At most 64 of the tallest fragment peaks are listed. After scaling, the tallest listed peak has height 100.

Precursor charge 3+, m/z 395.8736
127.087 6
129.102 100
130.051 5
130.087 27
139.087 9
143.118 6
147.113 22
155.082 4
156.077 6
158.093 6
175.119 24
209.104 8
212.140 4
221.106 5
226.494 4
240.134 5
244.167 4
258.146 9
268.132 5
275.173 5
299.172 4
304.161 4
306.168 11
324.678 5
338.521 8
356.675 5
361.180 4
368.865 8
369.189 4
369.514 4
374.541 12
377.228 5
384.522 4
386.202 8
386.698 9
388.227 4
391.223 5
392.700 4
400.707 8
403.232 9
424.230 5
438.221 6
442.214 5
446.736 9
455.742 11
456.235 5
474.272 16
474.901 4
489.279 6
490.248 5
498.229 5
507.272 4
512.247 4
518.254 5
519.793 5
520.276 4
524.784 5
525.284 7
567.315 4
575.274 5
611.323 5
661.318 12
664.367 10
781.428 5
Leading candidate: M(ox)KEGIHAQQK (0.99)
Intensity explained: 50%
Bonds covered: 8 of 9
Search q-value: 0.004
Protein match: Alpha-S1-casein (CSN1S1, P02662)
Location: 138-147
Specificity: one end was not made by the enzyme
Order not fixed by the main ion series: G4-I5
Assignments:
y1-H2O 129.102
y1-NH3 130.087
y1 147.113
b2-CH4SO 212.140
y2-NH3 258.146
y2 275.173
y5 2+ 306.168
b6 2+ 356.675
parent-CH4SO 3+ 374.541
y3-NH3 386.202
y7 2+ 391.223
y3 403.232
y8-H2O 2+ 446.736
y8 2+ 455.742
y4 474.272
y9 2+ 519.793
y5 611.323
y7 781.428

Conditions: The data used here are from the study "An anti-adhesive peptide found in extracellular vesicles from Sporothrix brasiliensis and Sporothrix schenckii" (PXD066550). Sample organism: Sporothrix sp. Extracellular vesicles were isolated from two sporotrichosis agents, Sporothrix brasiliensis and Sporothrix schenckii, grown on solid medium, and their protein cargo was characterised by label-free proteomics to find shared and species-specific components. Three biological replicates per species were run, mostly in technical duplicate. Cleaved with trypsin. MS2 spectra: HCD, acquired on Orbitrap Exploris 480.